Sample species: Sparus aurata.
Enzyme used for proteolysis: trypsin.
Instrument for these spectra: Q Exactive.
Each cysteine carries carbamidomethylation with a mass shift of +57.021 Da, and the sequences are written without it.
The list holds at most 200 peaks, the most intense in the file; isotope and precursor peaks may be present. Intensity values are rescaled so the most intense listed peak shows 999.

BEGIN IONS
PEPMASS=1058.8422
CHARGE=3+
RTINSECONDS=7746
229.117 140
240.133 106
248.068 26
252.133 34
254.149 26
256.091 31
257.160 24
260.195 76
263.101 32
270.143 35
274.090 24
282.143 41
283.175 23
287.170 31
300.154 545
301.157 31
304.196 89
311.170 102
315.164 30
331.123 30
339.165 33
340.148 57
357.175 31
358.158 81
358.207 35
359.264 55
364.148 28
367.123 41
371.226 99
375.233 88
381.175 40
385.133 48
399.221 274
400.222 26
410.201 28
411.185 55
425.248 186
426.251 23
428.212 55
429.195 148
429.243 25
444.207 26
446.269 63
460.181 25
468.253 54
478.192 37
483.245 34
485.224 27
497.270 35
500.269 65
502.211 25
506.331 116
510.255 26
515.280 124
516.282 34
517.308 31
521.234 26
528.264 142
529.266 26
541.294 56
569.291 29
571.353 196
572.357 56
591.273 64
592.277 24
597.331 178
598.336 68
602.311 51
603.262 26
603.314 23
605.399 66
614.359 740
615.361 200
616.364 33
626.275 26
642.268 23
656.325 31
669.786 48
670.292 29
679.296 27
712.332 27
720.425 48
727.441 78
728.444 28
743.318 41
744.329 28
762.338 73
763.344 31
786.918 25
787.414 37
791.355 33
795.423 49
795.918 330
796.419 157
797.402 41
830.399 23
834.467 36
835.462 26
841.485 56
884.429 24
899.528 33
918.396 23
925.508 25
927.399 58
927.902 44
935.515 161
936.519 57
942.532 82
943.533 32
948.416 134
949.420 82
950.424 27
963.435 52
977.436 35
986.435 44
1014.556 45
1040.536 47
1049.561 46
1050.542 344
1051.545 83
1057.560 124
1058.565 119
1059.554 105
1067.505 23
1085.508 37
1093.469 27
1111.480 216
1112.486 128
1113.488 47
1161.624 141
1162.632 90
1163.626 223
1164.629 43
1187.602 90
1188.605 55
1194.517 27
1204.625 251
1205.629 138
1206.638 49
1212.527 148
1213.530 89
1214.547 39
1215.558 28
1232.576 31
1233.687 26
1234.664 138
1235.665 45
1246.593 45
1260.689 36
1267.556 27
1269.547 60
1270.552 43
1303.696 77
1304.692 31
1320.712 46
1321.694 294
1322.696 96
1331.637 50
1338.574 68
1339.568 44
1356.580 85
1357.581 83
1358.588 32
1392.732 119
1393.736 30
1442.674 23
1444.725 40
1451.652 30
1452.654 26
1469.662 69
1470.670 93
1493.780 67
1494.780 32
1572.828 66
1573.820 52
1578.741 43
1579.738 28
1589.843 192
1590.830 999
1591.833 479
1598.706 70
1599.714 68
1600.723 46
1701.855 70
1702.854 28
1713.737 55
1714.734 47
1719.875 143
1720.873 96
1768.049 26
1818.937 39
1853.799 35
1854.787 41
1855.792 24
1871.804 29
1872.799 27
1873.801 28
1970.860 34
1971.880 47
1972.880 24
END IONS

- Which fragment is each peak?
  240.133: internal PAA; 287.170: a3; 304.196: y2; 311.170: internal PAAA; 315.164: b3; 331.123: internal DTN; 340.148: internal LED-H2O; 358.158: internal LED; 358.207: y3-NH3; 364.148: internal FDT; 375.233: y3; 429.243: y4-NH3; 444.207: internal DTNI; 446.269: y4; 468.253: internal PAAAR[Deamidated]; 478.192: internal FDTN; 497.270: b5-H2O; 515.280: b5; 516.282: b5 iso1; 517.308: y5; 597.331: y6-NH3; 598.336: y6-NH3 iso1; 602.311: b6; 603.314: b6 iso1; 614.359: y6; 615.361: y6 iso1; 616.364: y6 iso2; 626.275: b11-H2O++; 669.786: b12-H2O++; 670.292: b12-H2O++ iso1; 727.441: y7; 728.444: y7 iso1; 762.338: b7; 763.344: b7 iso1; 841.485: y8; 925.508: y9-NH3; 927.399: b17-H2O++; 927.902: b17-H2O++ iso1; 942.532: y9; 943.533: y9 iso1; 948.416: b8; 949.420: b8 iso1; 950.424: b8 iso2; 1040.536: y10-NH3; 1093.469: b9-H2O; 1111.480: b9; 1112.486: b9 iso1; 1113.488: b9 iso2; 1187.602: y11-NH3; 1188.605: y11-NH3 iso1; 1194.517: b10-H2O; 1204.625: y11; 1205.629: y11 iso1; 1206.638: y11 iso2; 1212.527: b10; 1213.530: b10 iso1; 1269.547: b11; 1270.552: b11 iso1; 1303.696: y12; 1304.692: y12 iso1; 1338.574: b12-H2O; 1339.568: b12-H2O iso1; 1356.580: b12; 1357.581: b12 iso1; 1358.588: b12 iso2; 1444.725: y14-NH3; 1451.652: b13-H2O; 1452.654: b13-H2O iso1; 1469.662: b13; 1470.670: b13 iso1; 1598.706: b14; 1599.714: b14 iso1; 1600.723: b14 iso2; 1713.737: b15; 1714.734: b15 iso1; 1853.799: b17-H2O; 1854.787: b17-H2O iso1; 1855.792: b17-H2O iso2; 1871.804: b17; 1872.799: b17 iso1; 1873.801: b17 iso2; 1970.860: b18; 1971.880: b18 iso1; 1972.880: b18 iso2

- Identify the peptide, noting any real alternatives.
  KGETVSCWYTGSLEDGTVFDTNIPAAAR[Deamidated]K
Confidence in the match: 0.90
Could also be: none close

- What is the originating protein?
  peptidylprolyl isomerase (FKBP3, A0A671YNT9), residues 125 to 153.

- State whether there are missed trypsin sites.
  Number missed: 1, directly after K1.